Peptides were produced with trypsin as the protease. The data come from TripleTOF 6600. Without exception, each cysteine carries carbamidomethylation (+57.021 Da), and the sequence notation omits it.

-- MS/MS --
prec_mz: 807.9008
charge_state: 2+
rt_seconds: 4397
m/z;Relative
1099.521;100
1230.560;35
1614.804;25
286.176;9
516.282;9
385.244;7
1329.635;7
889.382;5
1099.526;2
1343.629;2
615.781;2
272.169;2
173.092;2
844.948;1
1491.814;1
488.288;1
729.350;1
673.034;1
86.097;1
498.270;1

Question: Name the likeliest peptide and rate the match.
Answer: TALVMPICNEDVPR (probable); or TAIVMPICNEDVPR (outside chance)
These differ only by I and L, which have the same mass.

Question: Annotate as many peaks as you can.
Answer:
| m/z | ion |
|---|---|
| 272.169 | y2 |
| 729.350 | y6 |
| 889.382 | y7 |
| 1099.521 | y9 |
| 1230.560 | y10 |
| 615.781 | y10^2 |
| 1329.635 | y11 |
| 173.092 | b2 |
| 286.176 | b3 |
| 385.244 | b4 |
| 516.282 | b5 |
| 1343.629 | b12 |
| 498.270 | b5-18 |
| 488.288 | a5 |
| 1614.804 | precursor |
| 86.097 | immonium L/I |

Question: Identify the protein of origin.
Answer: Glucans biosynthesis glucosyltransferase H (opgH, Q3KJD8), residues 248 to 261.